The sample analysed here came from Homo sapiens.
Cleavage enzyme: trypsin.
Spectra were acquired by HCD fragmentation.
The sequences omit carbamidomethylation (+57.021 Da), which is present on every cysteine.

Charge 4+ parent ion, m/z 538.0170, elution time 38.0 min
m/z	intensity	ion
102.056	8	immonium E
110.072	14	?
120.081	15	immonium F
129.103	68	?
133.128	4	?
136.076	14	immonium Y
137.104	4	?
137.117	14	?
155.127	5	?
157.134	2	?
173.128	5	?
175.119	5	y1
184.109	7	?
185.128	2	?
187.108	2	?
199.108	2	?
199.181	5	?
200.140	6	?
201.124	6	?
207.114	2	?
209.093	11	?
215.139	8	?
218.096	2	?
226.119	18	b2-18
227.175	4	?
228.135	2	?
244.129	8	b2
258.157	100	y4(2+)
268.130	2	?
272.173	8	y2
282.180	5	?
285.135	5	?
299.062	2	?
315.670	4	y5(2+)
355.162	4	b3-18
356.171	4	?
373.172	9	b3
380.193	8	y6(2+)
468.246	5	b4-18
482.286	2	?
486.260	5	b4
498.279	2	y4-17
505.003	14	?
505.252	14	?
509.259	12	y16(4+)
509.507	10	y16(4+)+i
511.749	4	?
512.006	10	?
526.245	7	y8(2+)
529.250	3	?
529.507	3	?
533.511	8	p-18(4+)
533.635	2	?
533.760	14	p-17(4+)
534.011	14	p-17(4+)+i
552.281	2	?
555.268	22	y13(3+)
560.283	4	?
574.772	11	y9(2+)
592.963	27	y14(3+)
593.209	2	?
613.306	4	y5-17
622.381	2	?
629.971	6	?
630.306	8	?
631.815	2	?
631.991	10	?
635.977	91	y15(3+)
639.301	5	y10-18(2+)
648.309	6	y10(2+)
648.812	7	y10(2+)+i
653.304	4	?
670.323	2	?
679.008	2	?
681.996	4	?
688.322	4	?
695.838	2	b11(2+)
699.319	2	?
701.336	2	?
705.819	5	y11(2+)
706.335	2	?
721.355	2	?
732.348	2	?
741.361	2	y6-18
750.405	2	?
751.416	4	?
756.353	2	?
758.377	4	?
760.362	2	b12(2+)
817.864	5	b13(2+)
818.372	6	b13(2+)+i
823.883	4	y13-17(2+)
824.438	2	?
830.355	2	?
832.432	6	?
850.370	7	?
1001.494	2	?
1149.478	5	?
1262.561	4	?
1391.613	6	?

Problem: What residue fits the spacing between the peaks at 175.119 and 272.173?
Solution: They sit 97.054 apart, and that matches proline (P) (residue mass 97.053).

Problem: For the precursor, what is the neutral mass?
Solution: M = (m/z − 1.00728) × 4 = 2148.039 Da.

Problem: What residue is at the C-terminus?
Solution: Residue: arginine (R).

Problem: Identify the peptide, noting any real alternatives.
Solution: DKELPRDFPYEEDSRPR - 0.99